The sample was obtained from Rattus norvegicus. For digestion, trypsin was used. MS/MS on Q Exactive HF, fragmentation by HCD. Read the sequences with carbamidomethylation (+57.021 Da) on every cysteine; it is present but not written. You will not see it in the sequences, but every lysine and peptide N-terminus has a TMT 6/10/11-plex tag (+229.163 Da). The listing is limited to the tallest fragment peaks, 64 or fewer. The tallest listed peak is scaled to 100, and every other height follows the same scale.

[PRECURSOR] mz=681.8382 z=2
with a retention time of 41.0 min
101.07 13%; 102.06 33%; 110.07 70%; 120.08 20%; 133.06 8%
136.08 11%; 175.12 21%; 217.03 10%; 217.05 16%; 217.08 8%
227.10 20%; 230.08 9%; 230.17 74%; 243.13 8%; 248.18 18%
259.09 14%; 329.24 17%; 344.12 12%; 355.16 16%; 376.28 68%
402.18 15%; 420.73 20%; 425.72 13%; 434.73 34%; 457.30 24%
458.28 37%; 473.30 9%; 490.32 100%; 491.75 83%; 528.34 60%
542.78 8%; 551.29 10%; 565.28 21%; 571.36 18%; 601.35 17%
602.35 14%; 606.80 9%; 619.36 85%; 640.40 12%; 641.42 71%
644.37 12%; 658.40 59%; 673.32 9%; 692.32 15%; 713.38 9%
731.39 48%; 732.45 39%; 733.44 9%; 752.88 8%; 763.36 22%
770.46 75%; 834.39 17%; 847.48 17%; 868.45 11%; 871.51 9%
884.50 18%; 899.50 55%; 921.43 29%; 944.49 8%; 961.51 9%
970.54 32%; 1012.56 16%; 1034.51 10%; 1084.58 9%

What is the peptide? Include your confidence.
LDWSHNFTN
ID confidence: secure, 99%

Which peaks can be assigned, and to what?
{"b6(2+)": 491.75, "cleaved tag": 230.17, "Imm-H": 110.07, "b4": 731.39, "b2": 458.28, "b5(2+)": 434.73, "b7(2+)": 565.28, "Imm-F": 120.08, "b5-H2O(2+)": 425.72, "b3": 644.37, "b5": 868.45, "b4-H2O": 713.38, "precursor-NH3(2+)": 673.32, "b8-H2O(2+)": 606.80, "y1": 133.06, "y2-NH3": 217.08}

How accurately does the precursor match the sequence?
With a calculated m/z of 681.8356, the error comes to +3.8 ppm.

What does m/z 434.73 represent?
The identity of the m/z 434.73 peak is b5(2+): the first 5 residues (LDWSH), charge 2+.

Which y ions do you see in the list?
y1.

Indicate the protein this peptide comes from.
Citrate synthase, mitochondrial (Cs, Q8VHF5), residues 234 to 242; it is shared, with other genes numbering 2.